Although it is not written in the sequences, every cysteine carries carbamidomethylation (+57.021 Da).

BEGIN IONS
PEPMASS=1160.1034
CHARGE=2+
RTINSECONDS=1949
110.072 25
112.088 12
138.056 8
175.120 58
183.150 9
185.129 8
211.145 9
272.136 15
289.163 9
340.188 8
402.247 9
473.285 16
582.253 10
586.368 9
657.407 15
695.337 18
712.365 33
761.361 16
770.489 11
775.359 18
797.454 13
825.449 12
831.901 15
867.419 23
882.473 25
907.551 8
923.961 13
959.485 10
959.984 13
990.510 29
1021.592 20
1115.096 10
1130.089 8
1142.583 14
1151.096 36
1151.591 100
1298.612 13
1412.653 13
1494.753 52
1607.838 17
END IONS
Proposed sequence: LPESERLPCSENHLALALNR (99%)
PTMs: only the fixed ones
Molecular formula: C98H163N31O32S
Calculated mass: 2318.1801 Da
Error: +5.2 ppm
Cleavages seen: 14 of 19
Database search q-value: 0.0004
Organism: Equus caballus
Residues the ladder does not order: L1-P2, S4-E5, P8-E11
Annotated peaks: 110.07 (immonium H), 112.09 (immonium R-NH3), 175.12 (y1), 183.15 (a2), 185.13 (internal LA), 211.15 (b2), 272.14 (y2-NH3), 289.16 (y2), 340.19 (b3), 402.25 (y3), 473.29 (y4), 586.37 (y5), 657.41 (y6), 695.34 (b6-NH3), 712.37 (b6), 770.49 (y7), 775.36 (b13++), 797.45 (a7), 825.45 (b7), 831.90 (b14++), 867.42 (b15++), 882.47 (y15++), 907.55 (y8), 923.96 (b16++), 959.49 (b17++), 959.98 (b17++ 13C), 990.51 (y17++), 1021.59 (y9), 1151.10 (prec-H2O++), 1151.59 (prec-NH3++), 1298.61 (b11), 1412.65 (b12), 1494.75 (y13), 1607.84 (y14)

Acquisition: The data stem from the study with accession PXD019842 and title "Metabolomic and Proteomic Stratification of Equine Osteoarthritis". In terms of species, the sample is from Equus caballus. Conditions of this sample: material: synovial fluid; extract: native (no depletion). Peptides were produced with trypsin as the protease. MS instrument: Q Exactive.